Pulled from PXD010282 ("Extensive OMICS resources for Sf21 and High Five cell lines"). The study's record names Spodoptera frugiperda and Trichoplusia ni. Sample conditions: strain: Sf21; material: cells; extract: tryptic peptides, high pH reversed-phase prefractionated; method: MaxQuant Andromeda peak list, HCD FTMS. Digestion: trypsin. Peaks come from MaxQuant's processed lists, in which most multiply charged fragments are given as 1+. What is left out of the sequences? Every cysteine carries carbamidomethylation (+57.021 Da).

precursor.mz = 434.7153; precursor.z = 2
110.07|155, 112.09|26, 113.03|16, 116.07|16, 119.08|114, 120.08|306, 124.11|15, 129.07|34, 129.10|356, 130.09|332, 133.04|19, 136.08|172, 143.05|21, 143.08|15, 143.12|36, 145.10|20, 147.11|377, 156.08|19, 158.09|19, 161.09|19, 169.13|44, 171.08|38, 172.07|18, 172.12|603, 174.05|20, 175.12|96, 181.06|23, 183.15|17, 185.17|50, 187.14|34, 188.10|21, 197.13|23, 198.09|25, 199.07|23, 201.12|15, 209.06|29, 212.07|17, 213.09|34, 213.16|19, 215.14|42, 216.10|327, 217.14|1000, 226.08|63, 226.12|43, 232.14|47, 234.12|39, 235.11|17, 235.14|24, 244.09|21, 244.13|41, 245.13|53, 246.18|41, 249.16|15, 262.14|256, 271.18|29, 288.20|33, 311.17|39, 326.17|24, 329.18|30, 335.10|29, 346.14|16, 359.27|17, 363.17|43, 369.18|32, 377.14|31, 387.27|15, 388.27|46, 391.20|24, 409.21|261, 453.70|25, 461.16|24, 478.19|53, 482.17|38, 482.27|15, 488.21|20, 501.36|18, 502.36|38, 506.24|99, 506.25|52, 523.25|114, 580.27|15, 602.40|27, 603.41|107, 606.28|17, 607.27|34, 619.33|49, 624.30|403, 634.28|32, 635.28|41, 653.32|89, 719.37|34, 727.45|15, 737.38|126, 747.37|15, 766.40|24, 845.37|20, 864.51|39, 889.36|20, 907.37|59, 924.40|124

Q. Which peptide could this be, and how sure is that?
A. MITNFDK
Confidence in the match: 99%
Other candidates: none

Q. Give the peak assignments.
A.
y1	147.11
y2	262.14
y3	409.21
y4	523.25
y5	624.30
y6	737.38
b2	245.13
y1-H2O	129.10
y1-NH3	130.09
y2-H2O	244.13
y3-H2O	391.20
y5-NH3	607.27
y6-H2O	719.37
a2	217.14
int IT-CO	187.14
int TN-CO	188.10
int IT-H2O	197.13
int TN-H2O	198.09
int IT	215.14
int TN	216.10
int ITN-H2O	311.17
int ITN	329.18
int TNF	363.17
int NFD	377.14
int TNFD	478.19
immonium F	120.08

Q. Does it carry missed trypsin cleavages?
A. Missed cleavages: none.